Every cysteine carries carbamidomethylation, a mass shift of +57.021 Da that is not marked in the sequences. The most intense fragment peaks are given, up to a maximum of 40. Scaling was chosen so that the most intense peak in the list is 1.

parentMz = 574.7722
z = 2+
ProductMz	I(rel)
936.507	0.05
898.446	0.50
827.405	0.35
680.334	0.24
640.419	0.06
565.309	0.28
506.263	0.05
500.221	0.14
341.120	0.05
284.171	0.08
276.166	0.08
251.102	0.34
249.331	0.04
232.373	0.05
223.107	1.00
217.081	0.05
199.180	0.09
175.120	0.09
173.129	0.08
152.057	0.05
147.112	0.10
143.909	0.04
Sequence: SYAFDGYLGR 0.99
Modified residues: none | Calculated monoisotopic mass: 1147.5298 Da | Explained intensity: 73% | Bond coverage: 5 of 9 | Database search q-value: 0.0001 | Precursor neutral mass: 1147.530 Da | Order not shown by the fragments: S1-Y2, G6-G9
Peak identities: 175.120 [y1] | 223.107 [a2] | 251.102 [b2] | 565.309 [y5] | 680.334 [y6] | 827.405 [y7] | 898.446 [y8]

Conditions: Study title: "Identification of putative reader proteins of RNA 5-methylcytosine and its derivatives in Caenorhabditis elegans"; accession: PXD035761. The sample under study is from Caenorhabditis elegans. Recorded for this sample: material: whole worm lysate, RNA bait pulldown; time: gravid adult; medium: NGM plates with E. coli HB101. The proteins had been digested by trypsin. Mass spectrometer used: Q Exactive. Where isotope peaks gave a fragment's charge, it was converted to its singly charged m/z.